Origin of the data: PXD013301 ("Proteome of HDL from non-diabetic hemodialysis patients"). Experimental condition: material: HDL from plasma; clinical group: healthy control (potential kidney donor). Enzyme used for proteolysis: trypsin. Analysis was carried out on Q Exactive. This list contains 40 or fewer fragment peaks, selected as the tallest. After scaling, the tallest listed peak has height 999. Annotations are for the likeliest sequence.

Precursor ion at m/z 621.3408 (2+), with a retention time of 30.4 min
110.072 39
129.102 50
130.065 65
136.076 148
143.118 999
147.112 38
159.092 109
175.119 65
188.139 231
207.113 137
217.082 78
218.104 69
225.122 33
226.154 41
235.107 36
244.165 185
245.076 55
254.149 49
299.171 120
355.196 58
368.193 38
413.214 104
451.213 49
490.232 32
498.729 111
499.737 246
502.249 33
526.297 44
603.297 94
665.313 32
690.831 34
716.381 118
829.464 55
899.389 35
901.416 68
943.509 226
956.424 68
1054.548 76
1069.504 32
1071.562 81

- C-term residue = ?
  K, that is, lysine.

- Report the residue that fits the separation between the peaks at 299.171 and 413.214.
  Spacing 114.043 -> asparagine (N), residue mass 114.043.

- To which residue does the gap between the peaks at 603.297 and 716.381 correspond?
  For a gap of 113.084, the match is leucine or isoleucine (L/I), with residue mass 113.084.

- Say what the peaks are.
  * 129.10 = y1-H2O
* 143.12 = a1
* 147.11 = y1
* 226.15 = y2-H2O
* 244.17 = y2
* 299.17 = b2
* 355.20 = y3-H2O
* 413.21 = b3
* 502.25 = y4
* 526.30 = b4
* 603.30 = y5
* 716.38 = y6
* 829.46 = y7
* 943.51 = y8
* 1054.55 = y9-NH3
* 1071.56 = y9

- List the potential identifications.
  [Carbamidomethyl]-IQNILTEEPK
Estimated confidence: very likely, 85%

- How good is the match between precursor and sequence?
  The theoretical m/z is 621.3404, which gives an error of +0.6 ppm.

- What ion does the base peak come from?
  What appears at m/z 143.118 is a1, namely the first residue (I), charge 1+, minus CO.